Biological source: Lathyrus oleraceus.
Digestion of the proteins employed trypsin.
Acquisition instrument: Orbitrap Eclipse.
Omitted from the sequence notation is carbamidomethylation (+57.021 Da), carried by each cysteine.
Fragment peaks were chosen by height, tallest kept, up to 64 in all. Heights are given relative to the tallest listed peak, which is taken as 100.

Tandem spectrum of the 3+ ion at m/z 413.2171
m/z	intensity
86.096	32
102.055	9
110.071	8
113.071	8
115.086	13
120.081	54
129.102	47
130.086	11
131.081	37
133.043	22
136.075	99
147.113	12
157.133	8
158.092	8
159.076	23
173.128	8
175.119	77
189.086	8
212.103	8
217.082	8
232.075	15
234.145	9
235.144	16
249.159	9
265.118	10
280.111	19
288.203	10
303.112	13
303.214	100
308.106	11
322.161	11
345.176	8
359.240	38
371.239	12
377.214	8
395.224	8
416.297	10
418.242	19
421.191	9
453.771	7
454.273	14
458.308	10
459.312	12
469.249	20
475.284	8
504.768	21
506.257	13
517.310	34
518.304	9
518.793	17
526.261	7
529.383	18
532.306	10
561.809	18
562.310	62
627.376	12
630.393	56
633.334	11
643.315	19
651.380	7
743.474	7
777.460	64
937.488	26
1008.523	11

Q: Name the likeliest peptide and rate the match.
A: {"ASAACFLVDKR": 0.99}

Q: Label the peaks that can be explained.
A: 86.096 -> imm(L/I) | 120.081 -> imm(F) | 131.081 -> a2 | 133.043 -> imm(C(cam)) | 158.092 -> y1-NH3 | 159.076 -> b2 | 175.119 -> y1 | 212.103 -> b3-H2O | 232.075 -> int. AC | 280.111 -> int. CF-CO | 303.112 -> int. AAC | 303.214 -> y2 | 308.106 -> int. CF | 418.242 -> y3 | 421.191 -> int. CFL | 469.249 -> y7++ | 504.768 -> y8++ | 517.310 -> y4 | 630.393 -> y5 | 777.460 -> y6 | 937.488 -> y7 | 1008.523 -> y8

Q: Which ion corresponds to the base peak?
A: The ion at m/z 303.214 is y2, corresponding to the last 2 residues (KR), charge 1+.

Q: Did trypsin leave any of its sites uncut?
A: Missed sites: 1, after K10.

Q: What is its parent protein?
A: Uncharacterized protein (KIW84_063855, A0A9D4WAY4, Pisum sativum), residues 169 to 179.